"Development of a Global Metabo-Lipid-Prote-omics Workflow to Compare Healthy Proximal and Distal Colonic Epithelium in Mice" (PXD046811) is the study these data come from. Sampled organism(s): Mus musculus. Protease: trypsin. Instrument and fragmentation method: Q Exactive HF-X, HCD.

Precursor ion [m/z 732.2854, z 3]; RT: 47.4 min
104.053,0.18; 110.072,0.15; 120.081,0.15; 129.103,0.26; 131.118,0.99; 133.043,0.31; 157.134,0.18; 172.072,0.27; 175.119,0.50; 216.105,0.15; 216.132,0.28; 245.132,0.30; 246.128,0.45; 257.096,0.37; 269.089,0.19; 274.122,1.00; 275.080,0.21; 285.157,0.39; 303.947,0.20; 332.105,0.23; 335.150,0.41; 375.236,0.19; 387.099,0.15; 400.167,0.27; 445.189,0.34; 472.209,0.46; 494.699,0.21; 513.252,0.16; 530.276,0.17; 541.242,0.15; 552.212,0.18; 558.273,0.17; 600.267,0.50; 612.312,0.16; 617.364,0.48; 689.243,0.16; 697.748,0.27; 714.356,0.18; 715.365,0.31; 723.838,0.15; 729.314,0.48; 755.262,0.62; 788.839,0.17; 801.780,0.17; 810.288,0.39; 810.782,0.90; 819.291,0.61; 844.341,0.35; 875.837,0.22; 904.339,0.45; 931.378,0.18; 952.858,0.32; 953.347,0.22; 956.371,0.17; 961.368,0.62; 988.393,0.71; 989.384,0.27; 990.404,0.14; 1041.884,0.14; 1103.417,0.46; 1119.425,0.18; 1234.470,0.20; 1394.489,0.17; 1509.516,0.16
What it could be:
1. LC[+57.0215]NGIQDC[+57.0215]MDGSDEGAHC[+57.0215]R (99%)
Chemical formula: C82H131N29O34S4; Precursor mass error: +2.2 ppm; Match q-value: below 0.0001; Taxon: Mus musculus; Neutral mass: 2193.834 Da; Order not shown by the fragments: L1-C2, C8-M9, G15-A16
Matched peaks:
imm. M: 104.053
imm. H: 110.072
imm. C(cam): 133.043
internal NG: 172.072
y1: 175.119
a2: 246.128
b2: 274.122
internal C[+57.0215]N: 275.080
internal NGI: 285.157
internal C[+57.0215]NG: 332.105
y2: 335.150
b4: 445.189
y3: 472.209
y9²⁺: 494.699
a5: 530.276
b5-NH3: 541.242
y10²⁺: 552.212
b5: 558.273
y5: 600.267
y12²⁺: 697.748
y6: 729.314
y13²⁺: 755.262
y14-H2O²⁺: 810.288
y14-NH3²⁺: 810.782
y14²⁺: 819.291
y7: 844.341
y15²⁺: 875.837
y16²⁺: 904.339
y8: 931.378
y17-NH3²⁺: 952.858
y9: 988.393
y10: 1103.417
y12: 1394.489
y13: 1509.516